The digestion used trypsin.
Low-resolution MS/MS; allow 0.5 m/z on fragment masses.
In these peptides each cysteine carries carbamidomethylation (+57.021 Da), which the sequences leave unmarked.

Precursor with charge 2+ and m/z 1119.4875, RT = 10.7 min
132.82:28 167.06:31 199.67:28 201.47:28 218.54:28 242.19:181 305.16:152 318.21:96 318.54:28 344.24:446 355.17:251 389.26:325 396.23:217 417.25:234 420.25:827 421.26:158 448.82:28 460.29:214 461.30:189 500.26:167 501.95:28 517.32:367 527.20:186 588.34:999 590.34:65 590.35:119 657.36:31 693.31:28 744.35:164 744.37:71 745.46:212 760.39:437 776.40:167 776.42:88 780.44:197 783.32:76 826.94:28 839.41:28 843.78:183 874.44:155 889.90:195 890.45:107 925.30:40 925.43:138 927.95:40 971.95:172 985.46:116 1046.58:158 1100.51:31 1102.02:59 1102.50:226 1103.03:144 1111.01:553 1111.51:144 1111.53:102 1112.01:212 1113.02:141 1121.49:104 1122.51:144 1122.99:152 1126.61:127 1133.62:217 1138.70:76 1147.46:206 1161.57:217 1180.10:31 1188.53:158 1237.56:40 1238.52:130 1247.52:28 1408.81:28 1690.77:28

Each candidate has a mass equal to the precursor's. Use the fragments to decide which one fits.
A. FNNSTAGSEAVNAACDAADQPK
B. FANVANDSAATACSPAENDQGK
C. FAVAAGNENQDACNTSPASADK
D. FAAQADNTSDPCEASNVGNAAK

Best fit: C

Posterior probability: 99%
Peak labels: y4+ at 420.25, y6+ at 588.34, y8+ at 776.40, y9+ at 890.45, y11+ at 1121.49, y17++ at 889.90, y18++ at 925.43, b3+ at 318.21, b4+ at 389.26, b5+ at 460.29, b6+ at 517.32, b8+ at 760.39, b9+ at 874.44, b12+ at 1188.53, y7-H2O+ at 657.36, b6-NH3+ at 500.26, b10-NH3+ at 985.46, b11-NH3+ at 1100.51, y4+ isotope at 421.26